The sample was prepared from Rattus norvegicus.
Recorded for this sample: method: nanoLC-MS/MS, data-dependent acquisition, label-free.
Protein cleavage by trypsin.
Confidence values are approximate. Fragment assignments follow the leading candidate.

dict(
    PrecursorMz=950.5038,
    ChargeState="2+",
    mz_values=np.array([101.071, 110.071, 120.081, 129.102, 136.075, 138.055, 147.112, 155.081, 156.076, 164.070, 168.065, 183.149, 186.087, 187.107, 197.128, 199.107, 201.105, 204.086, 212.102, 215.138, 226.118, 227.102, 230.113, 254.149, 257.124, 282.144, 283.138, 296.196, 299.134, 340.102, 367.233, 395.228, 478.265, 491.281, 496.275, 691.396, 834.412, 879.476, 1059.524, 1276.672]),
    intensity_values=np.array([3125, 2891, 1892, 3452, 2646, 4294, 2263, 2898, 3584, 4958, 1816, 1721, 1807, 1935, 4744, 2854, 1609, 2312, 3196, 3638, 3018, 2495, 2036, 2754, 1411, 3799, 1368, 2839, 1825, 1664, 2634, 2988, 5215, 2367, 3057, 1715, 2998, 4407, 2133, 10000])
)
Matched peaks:
m/z 101.071: imm(Q)
m/z 129.102: y1-H2O
m/z 147.112: y1
m/z 155.081: a2
m/z 254.149: a3
m/z 282.144: b3
m/z 299.134: internal-PNS
m/z 367.233: a4
m/z 395.228: b4
m/z 478.265: b5-H2O
m/z 491.281: y5
m/z 496.275: b5
m/z 691.396: y7
m/z 879.476: y9
m/z 1276.672: y13
Putative IDs:
1) (pyro)-QAVLTQPNSVSTSLGSTVK: 0.90
Molecular formula: C81H138N22O30; Monoisotopic mass: 1898.9949 Da; Share of listed intensity explained: 44%; Cleavages seen: 8 of 18; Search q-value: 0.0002; Residues the ladder does not order: Q1-V3, P7-V10, S11-T12, S13-L14, G15-V18